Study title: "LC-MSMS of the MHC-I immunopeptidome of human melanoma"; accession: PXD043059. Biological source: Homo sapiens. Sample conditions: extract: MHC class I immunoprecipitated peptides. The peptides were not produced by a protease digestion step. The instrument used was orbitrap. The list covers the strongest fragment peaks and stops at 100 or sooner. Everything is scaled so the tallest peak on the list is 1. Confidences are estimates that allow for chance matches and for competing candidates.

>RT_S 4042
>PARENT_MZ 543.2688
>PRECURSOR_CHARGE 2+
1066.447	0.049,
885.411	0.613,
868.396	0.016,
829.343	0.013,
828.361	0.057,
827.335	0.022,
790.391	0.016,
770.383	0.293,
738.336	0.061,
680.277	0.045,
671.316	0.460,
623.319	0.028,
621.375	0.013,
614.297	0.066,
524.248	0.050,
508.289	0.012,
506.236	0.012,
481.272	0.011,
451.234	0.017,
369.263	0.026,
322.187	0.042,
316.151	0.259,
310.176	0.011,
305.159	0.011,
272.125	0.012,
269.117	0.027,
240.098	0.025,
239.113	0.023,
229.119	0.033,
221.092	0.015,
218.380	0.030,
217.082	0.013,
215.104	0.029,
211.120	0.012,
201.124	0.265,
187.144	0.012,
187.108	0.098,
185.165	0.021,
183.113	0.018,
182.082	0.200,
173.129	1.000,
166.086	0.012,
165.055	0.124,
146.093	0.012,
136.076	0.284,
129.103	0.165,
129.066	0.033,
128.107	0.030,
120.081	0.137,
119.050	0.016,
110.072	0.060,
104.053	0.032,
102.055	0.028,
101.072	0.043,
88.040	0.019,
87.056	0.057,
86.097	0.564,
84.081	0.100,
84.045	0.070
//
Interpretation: SIDVGYERF (0.99)
Modified residues: none
Chemical formula: C49H72N12O16
Calculated monoisotopic mass: 1084.5189 Da
Cleavages seen: 7 of 8
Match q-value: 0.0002
Protein: Actin-related protein 3 (ACTR3, P61158)
Organism: Homo sapiens
Neutral mass: 1084.523 Da
Identified fragments: 84.045 = Imm-E-H2O, 86.097 = Imm-L/I, 88.040 = Imm-D, 102.055 = Imm-E, 120.081 = Imm-F, 136.076 = Imm-Y, 166.086 = y1, 173.129 = a2, 183.113 = b2-H2O, 187.108 = DV-CO internal, 201.124 = b2, 215.104 = DV internal, 221.092 = GY internal, 229.119 = ID internal, 272.125 = DVG internal, 305.159 = y2-NH3, 316.151 = b3, 322.187 = y2, 451.234 = y3, 506.236 = GYER internal, 614.297 = y4, 671.316 = y5, 770.383 = y6, 885.411 = y7